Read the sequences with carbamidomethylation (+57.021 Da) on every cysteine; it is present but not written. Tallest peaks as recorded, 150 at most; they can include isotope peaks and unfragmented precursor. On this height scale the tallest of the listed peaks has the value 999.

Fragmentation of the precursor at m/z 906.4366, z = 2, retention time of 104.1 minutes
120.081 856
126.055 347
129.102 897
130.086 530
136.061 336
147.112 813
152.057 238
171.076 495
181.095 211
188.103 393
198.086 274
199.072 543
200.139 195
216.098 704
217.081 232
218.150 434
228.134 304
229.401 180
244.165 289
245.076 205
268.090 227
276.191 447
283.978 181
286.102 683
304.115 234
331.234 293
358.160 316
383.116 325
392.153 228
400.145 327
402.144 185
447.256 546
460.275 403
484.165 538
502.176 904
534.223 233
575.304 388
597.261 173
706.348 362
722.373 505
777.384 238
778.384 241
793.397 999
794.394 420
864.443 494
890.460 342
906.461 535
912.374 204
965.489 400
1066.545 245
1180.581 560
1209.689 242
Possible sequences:
#1 QSSDTLNTTAAFDELAK: 99%
Chemical formula: C76H122N20O31; Share of listed intensity explained: 65%; Backbone bonds with an ion: 12 of 16; Protein: Ubiquinol oxidase subunit 2 (cyoA, B4EU46); Residues: 240-256; Organism: Proteus mirabilis; Observed mass: 1810.859 Da
Fragment matches: 147.112 [y1 +K] | 218.150 [y2 +A] | 331.234 [y3 +L] | 460.275 [y4 +E] | 575.304 [y5 +D] | 722.373 [y6 +F] | 793.397 [y7 +A] | 864.443 [y8 +A] | 965.489 [y9 +T] | 1066.545 [y10 +T] | 1180.581 [y11 +N] | 216.098 [b2 +QS] | 129.102 [y1-H2O] | 130.086 [y1-NH3] | 200.139 [y2-H2O] | 198.086 [b2-H2O] | 199.072 [b2-NH3] | 286.102 [b3-NH3] | 400.145 [b4-H2O] | 502.176 [b5-NH3] | 188.103 [a2] | 217.081 [internal DT] | 228.134 [internal LN] | 245.076 [internal DE] | 304.115 [internal SDT] | 358.160 [internal DEL] | 120.081 [F immonium] | 794.394 [y7 13C]

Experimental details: The study covers Candida albicans and Proteus mirabilis HI4320. Sample details: strain: HI4320; medium: KBM cell culture medium; treatment: none (unconditioned medium); time: 5 h. Protein digestion was performed with trypsin. Mass spectrometer: Q Exactive HF.